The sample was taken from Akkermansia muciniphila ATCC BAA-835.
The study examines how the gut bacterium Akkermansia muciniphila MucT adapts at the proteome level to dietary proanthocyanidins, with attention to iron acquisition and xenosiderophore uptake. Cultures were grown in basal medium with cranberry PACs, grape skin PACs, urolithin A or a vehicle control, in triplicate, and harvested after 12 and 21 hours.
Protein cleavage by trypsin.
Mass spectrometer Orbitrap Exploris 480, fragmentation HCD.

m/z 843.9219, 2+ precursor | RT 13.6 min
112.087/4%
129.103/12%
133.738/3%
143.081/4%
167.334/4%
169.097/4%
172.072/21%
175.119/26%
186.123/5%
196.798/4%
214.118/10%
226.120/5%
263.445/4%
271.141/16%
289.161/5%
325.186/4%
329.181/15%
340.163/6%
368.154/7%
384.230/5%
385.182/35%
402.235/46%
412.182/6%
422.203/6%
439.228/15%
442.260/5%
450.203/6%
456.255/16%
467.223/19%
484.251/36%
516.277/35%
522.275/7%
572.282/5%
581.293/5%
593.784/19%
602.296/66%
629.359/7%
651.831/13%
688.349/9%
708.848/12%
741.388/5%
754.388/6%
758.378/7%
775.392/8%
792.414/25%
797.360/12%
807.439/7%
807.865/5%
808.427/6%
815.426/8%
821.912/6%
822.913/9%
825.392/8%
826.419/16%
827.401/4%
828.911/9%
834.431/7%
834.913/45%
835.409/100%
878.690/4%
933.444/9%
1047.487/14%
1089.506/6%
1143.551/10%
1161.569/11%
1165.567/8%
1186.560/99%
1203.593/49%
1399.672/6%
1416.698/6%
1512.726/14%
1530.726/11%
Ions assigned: y1 175.119, y2 289.161, y6 792.414, y10 1203.593, y10++ 602.296, y11++ 651.831, y12 1416.698, y12++ 708.848, y13++ 758.378, b2 172.072, b3 271.141, b4 385.182, b5 484.251, b14 1512.726, y5-NH3 688.349, y6-NH3 775.392, y9-NH3 1089.506, y10-NH3 1186.560, y10-NH3++ 593.784, y12-NH3 1399.672, b4-NH3 368.154, b5-NH3 467.223, a5 456.255, prec-H2O++ 834.913, prec-NH3++ 835.409, int(NV-CO) 186.123, int(NV) 214.118, int(PGQE) 412.182, Imm-R-NH3 112.087
Assignment: GNVNVPGQESPYRNR
Estimated confidence: 99%
Other contenders: none
Theoretical neutral mass: 1685.8234 Da
Intensity explained: 64%
From protein: Glutamine--tRNA ligase (glnS, B2UNE7)